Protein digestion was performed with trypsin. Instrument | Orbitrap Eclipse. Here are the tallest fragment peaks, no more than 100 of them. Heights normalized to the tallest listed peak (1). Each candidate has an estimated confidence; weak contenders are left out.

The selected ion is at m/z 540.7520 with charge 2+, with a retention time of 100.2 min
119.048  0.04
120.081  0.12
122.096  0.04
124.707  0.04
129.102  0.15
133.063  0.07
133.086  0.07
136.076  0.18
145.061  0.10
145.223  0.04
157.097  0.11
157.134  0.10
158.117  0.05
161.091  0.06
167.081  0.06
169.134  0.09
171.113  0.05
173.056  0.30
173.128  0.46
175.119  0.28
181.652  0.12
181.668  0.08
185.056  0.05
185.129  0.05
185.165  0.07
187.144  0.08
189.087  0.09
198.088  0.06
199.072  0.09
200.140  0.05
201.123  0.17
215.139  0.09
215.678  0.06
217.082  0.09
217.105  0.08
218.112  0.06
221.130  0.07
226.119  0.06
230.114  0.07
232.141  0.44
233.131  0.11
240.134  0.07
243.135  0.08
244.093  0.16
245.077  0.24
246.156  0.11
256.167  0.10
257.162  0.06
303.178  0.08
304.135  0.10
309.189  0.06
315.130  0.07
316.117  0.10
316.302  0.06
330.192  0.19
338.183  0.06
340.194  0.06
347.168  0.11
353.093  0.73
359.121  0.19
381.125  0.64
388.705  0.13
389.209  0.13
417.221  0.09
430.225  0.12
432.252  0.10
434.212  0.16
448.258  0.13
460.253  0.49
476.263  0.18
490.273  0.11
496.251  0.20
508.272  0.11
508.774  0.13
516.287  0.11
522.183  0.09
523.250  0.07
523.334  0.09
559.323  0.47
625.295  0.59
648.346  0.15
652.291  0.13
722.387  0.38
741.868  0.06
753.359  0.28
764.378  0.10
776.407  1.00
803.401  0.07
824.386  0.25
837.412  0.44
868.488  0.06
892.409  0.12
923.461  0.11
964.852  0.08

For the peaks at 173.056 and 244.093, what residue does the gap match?
Spacing 71.037 -> alanine (A), residue mass 71.037.

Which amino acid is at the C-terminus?
R, arginine.

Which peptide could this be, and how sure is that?
DGADYVIN[Deamidated]GR
Posterior probability: 99%

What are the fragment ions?
136.076 is imm. Y; 145.061 is a2+; 173.056 is b2+; 175.119 is y1+; 232.141 is y2+; 244.093 is b3+; 347.168 is y3+; 359.121 is b4+; 460.253 is y4+; 522.183 is b5+; 559.323 is y5+; 722.387 is y6+; 837.412 is y7+

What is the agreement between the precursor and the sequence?
Error +1.0 ppm vs. calculated m/z 540.7515.

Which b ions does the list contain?
b2, b3, b4 and b5.

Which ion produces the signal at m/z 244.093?
m/z 244.093 represents b3+, namely the first 3 residues (DGA), charge 1+.

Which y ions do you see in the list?
y1, y2, y3, y4, y5, y6 and y7.